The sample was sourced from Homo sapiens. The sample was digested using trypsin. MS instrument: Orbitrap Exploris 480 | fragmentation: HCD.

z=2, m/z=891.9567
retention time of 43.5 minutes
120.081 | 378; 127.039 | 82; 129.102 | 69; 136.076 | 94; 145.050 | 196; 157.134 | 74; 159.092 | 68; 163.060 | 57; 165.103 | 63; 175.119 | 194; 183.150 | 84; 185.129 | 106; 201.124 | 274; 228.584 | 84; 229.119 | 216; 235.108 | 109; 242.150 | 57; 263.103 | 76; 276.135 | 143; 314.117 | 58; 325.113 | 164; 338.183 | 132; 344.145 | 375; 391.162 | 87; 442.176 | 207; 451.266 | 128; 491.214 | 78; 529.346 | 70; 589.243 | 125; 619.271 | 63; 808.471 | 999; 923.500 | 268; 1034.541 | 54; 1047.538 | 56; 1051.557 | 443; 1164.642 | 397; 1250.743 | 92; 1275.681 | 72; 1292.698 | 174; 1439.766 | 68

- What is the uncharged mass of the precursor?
  1781.899 Da, from (m/z − 1.00728) × 2.

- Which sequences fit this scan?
  DLDFQLQDPFLLYR [99%]

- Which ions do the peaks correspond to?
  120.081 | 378 Imm-F; 127.039 | 82 unknown; 129.102 | 69 unknown; 136.076 | 94 Imm-Y; 145.050 | 196 unknown; 157.134 | 74 unknown; 159.092 | 68 unknown; 163.060 | 57 unknown; 165.103 | 63 unknown; 175.119 | 194 y1; 183.150 | 84 unknown; 185.129 | 106 unknown; 201.124 | 274 a2; 228.584 | 84 unknown; 229.119 | 216 b2; 235.108 | 109 DF-CO internal; 242.150 | 57 QL internal; 263.103 | 76 DF internal; 276.135 | 143 FQ internal; 314.117 | 58 unknown; 325.113 | 164 unknown; 338.183 | 132 y2; 344.145 | 375 b3; 391.162 | 87 DFQ internal; 442.176 | 207 unknown; 451.266 | 128 y3; 491.214 | 78 b4; 529.346 | 70 unknown; 589.243 | 125 unknown; 619.271 | 63 b5; 808.471 | 999 y6; 923.500 | 268 y7; 1034.541 | 54 unknown; 1047.538 | 56 unknown; 1051.557 | 443 y8; 1164.642 | 397 y9; 1250.743 | 92 unknown; 1275.681 | 72 y10-NH3; 1292.698 | 174 y10; 1439.766 | 68 y11

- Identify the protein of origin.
  mRNA-decapping enzyme 1B (DCP1B, Q8IZD4), residues 90 to 103.